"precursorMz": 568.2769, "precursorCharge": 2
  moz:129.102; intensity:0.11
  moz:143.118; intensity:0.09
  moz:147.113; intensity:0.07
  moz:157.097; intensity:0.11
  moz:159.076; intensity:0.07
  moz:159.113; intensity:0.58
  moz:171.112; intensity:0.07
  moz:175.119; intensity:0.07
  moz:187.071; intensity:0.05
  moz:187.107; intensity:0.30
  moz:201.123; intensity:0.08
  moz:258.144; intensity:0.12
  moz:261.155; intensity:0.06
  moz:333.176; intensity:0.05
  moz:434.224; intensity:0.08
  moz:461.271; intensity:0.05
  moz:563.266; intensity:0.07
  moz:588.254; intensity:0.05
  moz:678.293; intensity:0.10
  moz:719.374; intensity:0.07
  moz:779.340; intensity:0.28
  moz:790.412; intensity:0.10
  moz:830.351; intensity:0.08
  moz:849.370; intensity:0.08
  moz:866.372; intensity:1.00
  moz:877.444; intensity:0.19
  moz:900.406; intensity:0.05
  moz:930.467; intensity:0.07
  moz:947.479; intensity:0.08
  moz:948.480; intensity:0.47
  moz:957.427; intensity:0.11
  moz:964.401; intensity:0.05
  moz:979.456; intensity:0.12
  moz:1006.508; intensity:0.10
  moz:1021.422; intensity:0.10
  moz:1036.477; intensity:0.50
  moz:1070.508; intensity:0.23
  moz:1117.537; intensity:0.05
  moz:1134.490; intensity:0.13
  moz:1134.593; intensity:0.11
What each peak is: 147.113 -> y1 +K, 333.176 -> y3 +GE, 434.224 -> y4 +T, 563.266 -> y5 +E, 678.293 -> y6 +D, 779.340 -> y7 +T, 866.372 -> y8 +S, 979.456 -> y9 +I, 1036.477 -> y10 +G, 157.097 -> b2 +VG, 258.144 -> y2-H2O, 129.102 -> a2, 143.118 -> internal GI-CO, 159.076 -> internal TG, 171.112 -> internal GI, 187.071 -> internal GE, 201.123 -> internal IS
Proposed sequence: VGISTDETGEK
How sure: confident, 99%
Modified residues: none | Elemental formula: C46H78N12O21 | Mass error: -1.1 ppm | Matched intensity: 48% | Bonds covered: 9 of 10 | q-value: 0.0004 | Order not shown by the fragments: G9-E10

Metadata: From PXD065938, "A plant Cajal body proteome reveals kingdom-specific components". Taxonomy: Nicotiana benthamiana. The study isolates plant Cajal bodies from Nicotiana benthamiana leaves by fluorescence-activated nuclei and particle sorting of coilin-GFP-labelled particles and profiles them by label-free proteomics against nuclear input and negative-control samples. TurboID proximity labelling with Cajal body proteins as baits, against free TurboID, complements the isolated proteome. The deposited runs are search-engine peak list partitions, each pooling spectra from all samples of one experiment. Sample conditions: material: leaf nuclear fractions and isolated Cajal bodies; extract: fluorescence-activated sorted nuclei and particles, crosslink reversed; method: label-free, Orbitrap Exploris 480, top20 HCD; pooled peak list. Protease: trypsin. Processing: isotope clusters collapsed and converted to charge 1; other peaks left as measured.